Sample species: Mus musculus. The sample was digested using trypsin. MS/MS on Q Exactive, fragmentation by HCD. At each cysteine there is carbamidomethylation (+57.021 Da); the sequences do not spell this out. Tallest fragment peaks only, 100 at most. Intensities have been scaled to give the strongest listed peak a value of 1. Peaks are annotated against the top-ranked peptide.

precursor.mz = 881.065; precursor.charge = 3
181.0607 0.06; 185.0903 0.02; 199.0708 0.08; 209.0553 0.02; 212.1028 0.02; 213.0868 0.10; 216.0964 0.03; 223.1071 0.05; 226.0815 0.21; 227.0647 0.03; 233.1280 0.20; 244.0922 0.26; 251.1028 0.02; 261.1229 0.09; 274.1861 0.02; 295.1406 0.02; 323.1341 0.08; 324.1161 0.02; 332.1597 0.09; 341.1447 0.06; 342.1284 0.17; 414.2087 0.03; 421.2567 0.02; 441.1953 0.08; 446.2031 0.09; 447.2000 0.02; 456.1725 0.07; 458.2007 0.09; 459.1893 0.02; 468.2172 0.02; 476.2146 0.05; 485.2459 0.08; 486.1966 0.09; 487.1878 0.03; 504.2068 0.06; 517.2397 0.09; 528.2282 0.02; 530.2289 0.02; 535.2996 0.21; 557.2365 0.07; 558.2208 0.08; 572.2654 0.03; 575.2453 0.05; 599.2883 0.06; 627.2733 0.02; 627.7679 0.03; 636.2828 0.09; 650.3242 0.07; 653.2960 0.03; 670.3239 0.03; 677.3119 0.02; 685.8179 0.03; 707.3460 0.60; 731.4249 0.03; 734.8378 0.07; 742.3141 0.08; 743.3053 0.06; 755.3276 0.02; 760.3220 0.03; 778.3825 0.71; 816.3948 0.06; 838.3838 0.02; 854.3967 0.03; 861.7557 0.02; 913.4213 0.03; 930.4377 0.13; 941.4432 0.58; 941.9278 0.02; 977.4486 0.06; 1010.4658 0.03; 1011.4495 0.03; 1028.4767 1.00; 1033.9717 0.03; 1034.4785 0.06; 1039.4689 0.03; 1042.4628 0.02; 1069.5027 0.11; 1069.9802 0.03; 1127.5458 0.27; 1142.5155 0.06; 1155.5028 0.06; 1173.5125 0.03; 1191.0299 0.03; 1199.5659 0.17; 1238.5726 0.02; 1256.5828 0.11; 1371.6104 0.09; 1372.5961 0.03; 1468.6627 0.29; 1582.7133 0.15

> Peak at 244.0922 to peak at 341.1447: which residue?
Gap: 97.0525 | Match: proline (P) | Residue mass: 97.0528

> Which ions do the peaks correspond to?
274.1861 = y2+, 421.2567 = y3+, 535.2996 = y4+, 650.3242 = y5+, 707.3460 = y6+, 778.3825 = y7+, 941.4432 = y8+, 1028.4767 = y9+, 1127.5458 = y10+, 1256.5828 = y11+, 1371.6104 = y12+, 1468.6627 = y13+, 734.8378 = y13++, 1582.7133 = y14+, 1033.9717 = y18++, 1069.5027 = y19++, 1199.5659 = y21++, 244.0922 = b2+, 341.1447 = b3+, 504.2068 = b4+, 575.2453 = b5+, 760.3220 = b7+, 1173.5125 = b10+, 1010.4658 = y9-H2O+, 1011.4495 = y9-NH3+, 1238.5726 = y11-H2O+, 677.3119 = y12-H2O++, 1142.5155 = y20-NH3++, 1191.0299 = y21-NH3++, 226.0815 = b2-H2O+, 227.0647 = b2-NH3+, 323.1341 = b3-H2O+, 324.1161 = b3-NH3+, 486.1966 = b4-H2O+, 487.1878 = b4-NH3+, 557.2365 = b5-H2O+, 558.2208 = b5-NH3+, 742.3141 = b7-H2O+, 743.3053 = b7-NH3+, 1042.4628 = b9-NH3+, 1155.5028 = b10-H2O+, 627.2733 = b11-NH3++, 216.0964 = a2+, 476.2146 = a4+, 185.0903 = PD-CO internal, 212.1028 = NP internal, 213.0868 = PD internal, 223.1071 = SY-CO internal, 233.1280 = PY-CO internal, 251.1028 = SY internal, 261.1229 = PY internal, 332.1597 = PYA internal, 342.1284 = PDE internal, 414.2087 = GK(+114.04)N internal, 441.1953 = PDEV internal, 446.2031 = NPYA internal, 456.1725 = NPDE internal, 485.2459 = NAGK(+114.04) internal, 517.2397 = PYANA internal, 528.2282 = PDEVS internal, 1034.4785 = y18++ isotope

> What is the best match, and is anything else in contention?
ENPYANAGK(+114.04)NPDEVSYAGDNFVR 0.99

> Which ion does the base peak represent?
m/z 1028.4767 is labelled y9+, which refers to the last 9 residues (SYAGDNFVR), charge 1+.

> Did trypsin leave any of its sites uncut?
None.

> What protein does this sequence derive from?
Pre-mRNA-splicing factor SLU7 (Slu7, Q8BHJ9), residues 294 to 316.